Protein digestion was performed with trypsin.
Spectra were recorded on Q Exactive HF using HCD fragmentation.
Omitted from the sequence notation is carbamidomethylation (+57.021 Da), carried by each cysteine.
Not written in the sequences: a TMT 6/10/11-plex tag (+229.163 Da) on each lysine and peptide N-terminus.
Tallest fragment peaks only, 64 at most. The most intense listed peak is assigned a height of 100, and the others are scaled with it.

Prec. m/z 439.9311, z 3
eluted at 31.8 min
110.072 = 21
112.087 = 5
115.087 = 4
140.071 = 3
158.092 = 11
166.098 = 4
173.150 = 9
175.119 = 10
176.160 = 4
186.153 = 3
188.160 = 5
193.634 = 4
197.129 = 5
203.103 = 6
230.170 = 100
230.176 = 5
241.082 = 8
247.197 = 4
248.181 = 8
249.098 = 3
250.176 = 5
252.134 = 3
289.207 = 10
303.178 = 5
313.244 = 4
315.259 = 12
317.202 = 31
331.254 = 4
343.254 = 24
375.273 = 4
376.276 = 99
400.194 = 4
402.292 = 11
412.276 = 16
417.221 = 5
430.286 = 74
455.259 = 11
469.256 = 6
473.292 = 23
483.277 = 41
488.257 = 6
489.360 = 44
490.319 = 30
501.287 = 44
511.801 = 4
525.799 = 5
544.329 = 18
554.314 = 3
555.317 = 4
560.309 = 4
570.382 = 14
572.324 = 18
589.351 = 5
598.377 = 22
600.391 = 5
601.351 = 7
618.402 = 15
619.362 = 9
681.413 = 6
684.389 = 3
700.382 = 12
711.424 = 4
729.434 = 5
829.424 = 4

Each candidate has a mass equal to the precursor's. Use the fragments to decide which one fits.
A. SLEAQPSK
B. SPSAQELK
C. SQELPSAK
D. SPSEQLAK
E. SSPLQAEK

Which one? B, SPSAQELK. Matched b and y ions by option: 4 for A, 8 for B, 3 for C, 3 for D and 3 for E.

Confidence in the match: confident
Peak labels: y1 (376.276), y2 (489.360), y3 (618.402), b1 (317.202), b3 (501.287), b4 (572.324), b5 (700.382), b6 (829.424), y3-H2O (600.391), y4-NH3 (729.434), b3-H2O (483.277), b4-H2O (554.314), a1 (289.207), a3 (473.292), a4 (544.329), tag ion (230.170)